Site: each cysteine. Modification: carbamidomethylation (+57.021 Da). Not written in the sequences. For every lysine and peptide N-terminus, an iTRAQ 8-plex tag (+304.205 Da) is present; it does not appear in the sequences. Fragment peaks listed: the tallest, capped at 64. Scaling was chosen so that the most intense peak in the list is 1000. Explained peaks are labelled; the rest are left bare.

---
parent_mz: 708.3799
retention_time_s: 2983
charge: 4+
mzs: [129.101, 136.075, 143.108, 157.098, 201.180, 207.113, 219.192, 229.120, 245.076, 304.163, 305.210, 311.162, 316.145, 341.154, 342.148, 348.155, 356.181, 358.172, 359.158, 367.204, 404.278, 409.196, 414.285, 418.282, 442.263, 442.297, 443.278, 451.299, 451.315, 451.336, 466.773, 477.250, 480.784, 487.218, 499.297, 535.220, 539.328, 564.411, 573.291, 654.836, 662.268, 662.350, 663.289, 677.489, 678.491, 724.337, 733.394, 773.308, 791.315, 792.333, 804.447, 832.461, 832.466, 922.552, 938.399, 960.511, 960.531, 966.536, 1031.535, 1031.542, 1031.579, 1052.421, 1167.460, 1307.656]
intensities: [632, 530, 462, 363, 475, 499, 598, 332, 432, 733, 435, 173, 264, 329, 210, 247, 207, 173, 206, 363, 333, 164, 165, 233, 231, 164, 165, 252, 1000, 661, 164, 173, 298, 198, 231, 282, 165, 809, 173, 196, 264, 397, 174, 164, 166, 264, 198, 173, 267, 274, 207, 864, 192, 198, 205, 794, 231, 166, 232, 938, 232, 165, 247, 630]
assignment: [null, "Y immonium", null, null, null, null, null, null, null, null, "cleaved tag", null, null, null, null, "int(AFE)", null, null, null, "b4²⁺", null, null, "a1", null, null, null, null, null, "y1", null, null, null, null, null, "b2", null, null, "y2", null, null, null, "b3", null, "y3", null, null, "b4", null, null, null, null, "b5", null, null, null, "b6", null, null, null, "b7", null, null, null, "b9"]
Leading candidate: HGYAVQAFEISDSSIDELLK (very strong)
Modifications: only the fixed ones
Formula: C113[13C]14H200N30[15N]2O40
Precursor error: -3.7 ppm
Matched intensity: 36%
Backbone bonds with an ion: 10 of 19
Protein: Ketose-bisphosphate aldolase class-II family protein (DS421_19g645800, A0A6B9V6H0)
Organism: Arachis hypogaea
Precursor neutral mass: 2829.490 Da
Order not shown by the fragments: H1-G2, F8-E9, I10-E17

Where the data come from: This sample is of Arachis hypogaea origin. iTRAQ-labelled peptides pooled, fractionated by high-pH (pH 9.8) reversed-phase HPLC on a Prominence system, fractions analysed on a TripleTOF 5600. The sample: run type: fraction series; material: shell; extract: high-pH reversed-phase peptide fraction; itraq channels: mixed treatment conditions. The protein sample was treated with trypsin for digestion. Instrument: TripleTOF 5600.